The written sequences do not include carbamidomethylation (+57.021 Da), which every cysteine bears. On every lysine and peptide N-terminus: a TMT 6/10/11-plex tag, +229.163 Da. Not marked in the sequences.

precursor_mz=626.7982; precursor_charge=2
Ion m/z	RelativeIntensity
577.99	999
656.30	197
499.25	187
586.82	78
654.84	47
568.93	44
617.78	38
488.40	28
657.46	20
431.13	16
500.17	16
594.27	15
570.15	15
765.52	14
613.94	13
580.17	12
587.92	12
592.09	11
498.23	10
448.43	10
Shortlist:
1. EAS(ph)PAGGAQR | 90%
Mods: phosphorylation on S3
Backbone bonds with an ion: 2 of 9
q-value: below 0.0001
Measured neutral mass: 1251.582 Da
Order not shown by the fragments: E1-S3, P4-A5, G6-R10
Fragment annotation:
y5: 488.40
b3-H3PO4: 499.25
b3-H3PO4 M+1: 500.17
precursor-H3PO4++: 577.99
precursor-H2O++: 617.78
y7: 656.30
y7 M+1: 657.46

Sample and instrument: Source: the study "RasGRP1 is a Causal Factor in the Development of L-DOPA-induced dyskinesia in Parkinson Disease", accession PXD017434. The biological material was derived from Mus musculus. Digest: trypsin. Spectra from Orbitrap Fusion, fragmentation method CID. Fragment tolerance: 0.5 m/z.